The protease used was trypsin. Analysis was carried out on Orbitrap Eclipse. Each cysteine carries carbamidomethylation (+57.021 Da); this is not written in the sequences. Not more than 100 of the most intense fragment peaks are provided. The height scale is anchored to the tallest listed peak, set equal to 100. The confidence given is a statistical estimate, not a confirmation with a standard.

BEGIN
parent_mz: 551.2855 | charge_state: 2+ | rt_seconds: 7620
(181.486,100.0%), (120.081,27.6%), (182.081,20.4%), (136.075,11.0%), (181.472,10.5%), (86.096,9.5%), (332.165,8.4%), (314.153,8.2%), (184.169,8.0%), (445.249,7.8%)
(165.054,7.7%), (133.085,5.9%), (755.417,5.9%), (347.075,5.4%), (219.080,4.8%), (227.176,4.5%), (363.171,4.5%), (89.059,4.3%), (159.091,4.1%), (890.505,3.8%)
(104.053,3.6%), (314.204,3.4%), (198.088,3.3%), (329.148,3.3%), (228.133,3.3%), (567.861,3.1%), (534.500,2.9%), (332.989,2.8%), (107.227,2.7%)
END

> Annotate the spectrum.
86.096 immonium L/I
104.053 immonium M
120.081 immonium F
136.075 immonium Y
182.081 y1
219.080 b2
314.153 b3-18
329.148 y2
332.165 b3
445.249 b4
755.417 b7-18

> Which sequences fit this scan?
MSLIINTFY
Confidence: 99%

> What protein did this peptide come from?
Heat shock protein HSP 90-alpha A2 (HSP90AA2P, Q14568), residues 30 to 38 (not unique: other genes encoding it, 4).